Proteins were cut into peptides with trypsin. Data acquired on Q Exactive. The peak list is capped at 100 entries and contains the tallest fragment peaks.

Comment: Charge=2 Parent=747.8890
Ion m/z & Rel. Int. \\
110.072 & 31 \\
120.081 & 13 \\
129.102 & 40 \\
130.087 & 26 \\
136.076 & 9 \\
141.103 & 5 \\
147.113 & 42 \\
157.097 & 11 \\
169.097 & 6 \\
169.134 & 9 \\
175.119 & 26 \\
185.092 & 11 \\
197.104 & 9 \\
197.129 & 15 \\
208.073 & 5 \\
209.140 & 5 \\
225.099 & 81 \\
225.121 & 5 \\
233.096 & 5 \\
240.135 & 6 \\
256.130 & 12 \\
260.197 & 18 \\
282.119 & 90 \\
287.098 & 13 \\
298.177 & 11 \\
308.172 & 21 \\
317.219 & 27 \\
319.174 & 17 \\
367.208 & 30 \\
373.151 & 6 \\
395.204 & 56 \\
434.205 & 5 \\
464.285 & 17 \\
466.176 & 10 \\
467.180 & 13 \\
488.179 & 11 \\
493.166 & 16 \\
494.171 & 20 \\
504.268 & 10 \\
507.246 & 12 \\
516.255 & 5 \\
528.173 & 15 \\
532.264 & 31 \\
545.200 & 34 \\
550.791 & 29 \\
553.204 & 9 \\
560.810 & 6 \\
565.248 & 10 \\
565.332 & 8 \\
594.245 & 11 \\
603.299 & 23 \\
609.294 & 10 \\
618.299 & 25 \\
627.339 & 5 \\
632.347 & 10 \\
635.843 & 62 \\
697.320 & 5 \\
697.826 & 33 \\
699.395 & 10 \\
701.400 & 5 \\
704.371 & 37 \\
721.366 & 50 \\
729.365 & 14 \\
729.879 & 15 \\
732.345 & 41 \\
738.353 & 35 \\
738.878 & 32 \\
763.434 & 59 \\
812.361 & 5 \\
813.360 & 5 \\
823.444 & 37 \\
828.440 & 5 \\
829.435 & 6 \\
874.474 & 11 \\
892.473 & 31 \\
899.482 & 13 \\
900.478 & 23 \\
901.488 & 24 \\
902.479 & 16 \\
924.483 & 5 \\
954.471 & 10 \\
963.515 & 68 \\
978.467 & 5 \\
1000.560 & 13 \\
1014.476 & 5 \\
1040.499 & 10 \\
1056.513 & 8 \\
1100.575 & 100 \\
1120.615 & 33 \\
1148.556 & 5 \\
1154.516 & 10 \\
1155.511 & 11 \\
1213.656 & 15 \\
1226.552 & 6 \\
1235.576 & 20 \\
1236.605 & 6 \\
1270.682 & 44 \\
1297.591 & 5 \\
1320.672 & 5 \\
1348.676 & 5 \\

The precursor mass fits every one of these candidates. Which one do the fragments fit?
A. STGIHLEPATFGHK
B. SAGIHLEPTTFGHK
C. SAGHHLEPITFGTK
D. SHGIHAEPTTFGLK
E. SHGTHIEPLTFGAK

D
Matched b and y ions stand at 4 for A, 4 for B, 7 for C, 24 for D and 8 for E.

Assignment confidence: 99%
Ions assigned:
mz,ion
110.072,H immonium
120.081,F immonium
129.102,y1-H2O
130.087,y1-NH3
147.113,y1
197.104,a2
225.099,b2
260.197,y2
282.119,b3
308.172,internal HGI
317.219,y3
367.208,a4
395.204,b4
464.285,y4
504.268,a5
507.246,b10-H2O++
516.255,b10++
532.264,b5
550.791,y10++
565.332,y5
603.299,b6
609.294,b12-H2O++
618.299,b12++
635.843,y12++
704.371,y13++
732.345,b7
738.878,p-H2O++
763.434,y7
874.474,y8-H2O
892.473,y8
963.515,y9
1100.575,y10
1213.656,y11
1235.576,b12
1270.682,y12
1320.672,a13
1348.676,b13